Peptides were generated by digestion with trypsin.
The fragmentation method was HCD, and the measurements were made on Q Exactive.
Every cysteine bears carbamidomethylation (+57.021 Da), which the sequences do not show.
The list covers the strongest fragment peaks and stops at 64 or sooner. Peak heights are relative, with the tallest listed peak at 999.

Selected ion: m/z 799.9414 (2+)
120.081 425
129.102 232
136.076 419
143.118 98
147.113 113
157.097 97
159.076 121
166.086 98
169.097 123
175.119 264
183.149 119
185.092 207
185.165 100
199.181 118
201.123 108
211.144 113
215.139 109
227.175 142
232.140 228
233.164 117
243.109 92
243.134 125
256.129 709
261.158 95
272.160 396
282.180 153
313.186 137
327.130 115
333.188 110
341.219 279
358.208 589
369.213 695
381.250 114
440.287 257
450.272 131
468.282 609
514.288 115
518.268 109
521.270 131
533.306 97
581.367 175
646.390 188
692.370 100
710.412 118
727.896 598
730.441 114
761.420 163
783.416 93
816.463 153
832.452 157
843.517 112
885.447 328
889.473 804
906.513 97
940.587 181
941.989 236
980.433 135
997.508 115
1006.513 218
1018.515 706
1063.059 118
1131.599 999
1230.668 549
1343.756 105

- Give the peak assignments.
  - y1, 175.119
- y3, 333.188
- y5, 533.306
- y6, 646.390
- y7, 761.420
- y8, 832.452
- y9, 889.473
- y10, 1018.515
- y11, 1131.599
- y12, 1230.668
- y13, 1343.756
- b2, 185.092
- b3, 256.129
- b4, 369.213
- b5, 468.282
- b6, 581.367
- b7, 710.412
- b5-18, 450.272
- a2, 157.097
- a4, 341.219
- a5, 440.287
- SA internal, 159.076
- PA internal, 169.097
- TV internal, 201.123
- LT internal, 215.139
- LE internal, 243.134
- PAL internal, 282.180
- PALV internal, 381.250

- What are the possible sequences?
  SPALVLEGADLTVSAR (0.99)

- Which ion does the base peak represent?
  The annotation at m/z 1131.599 is y11, which stands for the last 11 residues (LEGADLTVSAR), charge 1+.

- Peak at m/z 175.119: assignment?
  The peak at m/z 175.119 is assigned to y1, which represents the last residue (R), charge 1+.

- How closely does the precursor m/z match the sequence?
  The calculated m/z equals 799.9410; accordingly, the error equals +0.4 ppm.

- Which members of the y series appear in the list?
  y1, y3, y5, y6, y7, y8, y9, y10, y11, y12 and y13.